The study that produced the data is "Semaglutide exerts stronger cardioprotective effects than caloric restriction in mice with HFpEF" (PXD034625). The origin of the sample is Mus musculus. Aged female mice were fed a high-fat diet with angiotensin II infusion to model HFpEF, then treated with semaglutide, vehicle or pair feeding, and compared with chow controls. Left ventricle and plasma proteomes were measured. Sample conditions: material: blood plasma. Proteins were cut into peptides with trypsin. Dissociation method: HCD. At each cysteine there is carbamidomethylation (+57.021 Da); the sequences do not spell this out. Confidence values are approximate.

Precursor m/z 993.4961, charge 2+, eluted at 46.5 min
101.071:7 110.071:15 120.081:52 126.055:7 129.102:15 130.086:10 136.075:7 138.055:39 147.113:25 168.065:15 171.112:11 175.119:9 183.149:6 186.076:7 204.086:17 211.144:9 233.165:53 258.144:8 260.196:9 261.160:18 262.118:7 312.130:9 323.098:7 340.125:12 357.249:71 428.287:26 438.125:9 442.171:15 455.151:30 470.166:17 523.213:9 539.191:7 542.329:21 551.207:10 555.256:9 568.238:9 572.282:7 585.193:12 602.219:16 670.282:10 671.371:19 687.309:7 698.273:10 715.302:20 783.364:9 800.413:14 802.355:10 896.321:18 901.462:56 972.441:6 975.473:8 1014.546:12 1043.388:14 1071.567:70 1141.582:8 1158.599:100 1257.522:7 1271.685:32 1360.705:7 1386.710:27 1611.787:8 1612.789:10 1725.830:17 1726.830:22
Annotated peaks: imm(F) at 120.081 | y1-H2O at 129.102 | y1-NH3 at 130.086 | y1 at 147.113 | internal GI at 171.112 | internal PL-CO at 183.149 | internal PL at 211.144 | a2 at 233.165 | internal LSG at 258.144 | y2 at 260.196 | b2 at 261.160 | internal FN at 262.118 | internal NN[Ammonia-loss]GA at 340.125 | y3 at 357.249 | y4 at 428.287 | y5 at 542.329 | y6 at 671.371 | a7 at 687.309 | b7-NH3 at 698.273 | b7 at 715.302 | y7 at 800.413 | y8 at 901.462 | b10 at 972.441 | y9 at 1014.546 | y10 at 1071.567 | y11-NH3 at 1141.582 | y11 at 1158.599 | y12 at 1271.685 | y13 at 1386.710 | y16 at 1611.787 | y16 isotope at 1612.789 | y17 at 1725.830 | y17 isotope at 1726.830
Best match: IFNN[Ammonia-loss]GADLSGITEENAPLK (prob. 0.50); else IFN[Ammonia-loss]NGADLSGITEENAPLK (prob. 0.25)
Precursor neutral mass: 1984.978 Da